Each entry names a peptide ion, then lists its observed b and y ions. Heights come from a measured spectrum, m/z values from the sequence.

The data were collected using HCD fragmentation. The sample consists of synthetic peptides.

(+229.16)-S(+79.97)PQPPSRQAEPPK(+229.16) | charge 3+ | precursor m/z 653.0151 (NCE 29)
[
285.694, 8 <y3++>
376.276, 10 <y1+>
397.169, 57 <b1+>
473.328, 6 <y2+>
527.814, 1 <y7++>
530.263, 6 <b7++>
570.381, 38 <y3+>
594.292, 6 <b8++>
622.280, 36 <b3+>
629.811, 3 <b9++>
668.383, 83 <y10++>
694.332, 25 <b10++>
699.424, 2 <y4+>
732.412, 1 <y11++>
770.461, 2 <y5+>
780.938, 100 <y12++>
898.520, 2 <y6+>
]

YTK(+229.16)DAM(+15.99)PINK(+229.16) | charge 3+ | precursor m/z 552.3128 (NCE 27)
[
265.118, 1 <b2+>
302.205, 1 <y3++>
350.731, 77 <y4++>
369.205, 2 <b4++>
376.276, 11 <y1+>
404.724, 7 <b5++>
424.249, 24 <y5++>
478.241, 43 <b6++>
490.319, 59 <y2+>
517.281, 1 <y7++>
526.768, 5 <b7++>
583.310, 12 <b8++>
603.403, 10 <y3+>
622.376, 4 <b3+>
640.331, 2 <b9++>
695.910, 2 <y8++>
700.456, 100 <y4+>
737.403, 8 <b4+>
808.440, 16 <b5+>
847.491, 4 <y5+>
955.476, 32 <b6+>
]

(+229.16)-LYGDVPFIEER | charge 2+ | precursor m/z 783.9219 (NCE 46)
[
175.119, 60 <y1+>
304.162, 40 <y2+>
343.254, 34 <b1+>
433.204, 4 <y3+>
506.318, 10 <b2+>
546.288, 4 <y4+>
563.339, 7 <b3+>
678.366, 100 <b4+>
693.357, 3 <y5+>
777.434, 25 <b5+>
790.409, 11 <y6+>
874.487, 3 <b6+>
889.478, 19 <y7+>
1021.556, 2 <b7+>
1061.526, 1 <y9+>
1224.589, 1 <y10+>
]

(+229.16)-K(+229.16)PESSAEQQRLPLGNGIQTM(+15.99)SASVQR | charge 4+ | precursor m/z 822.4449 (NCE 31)
[
175.119, 22 <y1+>
294.218, 61 <b1++>
303.178, 11 <y2+>
402.246, 6 <y3+>
407.265, 22 <b3++>
448.219, 11 <y8++>
450.781, 6 <b4++>
489.278, 22 <y4+>
494.297, 11 <b5++>
512.248, 11 <y9++>
529.816, 11 <b6++>
533.967, 17 <b10+++>
560.315, 22 <y5+>
571.661, 6 <b11+++>
587.428, 22 <b1+>
594.337, 22 <b7++>
641.707, 6 <b13+++>
647.347, 50 <y6+>
658.367, 6 <b8++>
660.714, 6 <b14+++>
698.728, 17 <b15+++>
717.736, 94 <b16+++>
722.396, 6 <b9++>
755.430, 100 <b17+++>
794.383, 28 <y7+>
796.408, 11 <y22+++>
798.116, 100 <b18+++>
800.446, 11 <b10++>
831.799, 33 <b19+++>
856.988, 17 <b11++>
880.811, 6 <b20+++>
895.430, 56 <y8+>
900.784, 6 <y25+++>
909.822, 6 <b21+++>
962.057, 11 <b13++>
990.568, 11 <b14++>
1023.489, 72 <y9+>
1047.589, 17 <b15++>
1050.553, 6 <y19++>
1076.100, 61 <b16++>
1132.642, 61 <b17++>
1196.671, 22 <b18++>
1237.624, 6 <y23++>
1350.672, 17 <y25++>
]

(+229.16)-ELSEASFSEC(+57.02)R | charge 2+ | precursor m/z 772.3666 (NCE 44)
[
175.119, 57 <y1+>
335.150, 64 <y2+>
359.213, 100 <b1+>
464.192, 7 <y3+>
472.297, 34 <b2+>
551.224, 9 <y4+>
559.329, 27 <b3+>
688.371, 65 <b4+>
698.293, 6 <y5+>
759.409, 47 <b5+>
785.325, 11 <y6+>
846.441, 36 <b6+>
856.362, 30 <y7+>
985.404, 5 <y8+>
993.509, 8 <b7+>
1072.436, 9 <y9+>
1185.521, 20 <y10+>
1369.614, 4 <b10+>
]

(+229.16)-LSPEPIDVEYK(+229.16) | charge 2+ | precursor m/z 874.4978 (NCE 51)
[
343.254, 100 <b1+>
376.276, 32 <y1+>
430.286, 53 <b2+>
527.339, 3 <b3+>
539.339, 19 <y2+>
656.382, 14 <b4+>
668.382, 6 <y3+>
753.434, 1 <b5+>
767.450, 3 <y4+>
882.477, 2 <y5+>
981.545, 2 <b7+>
]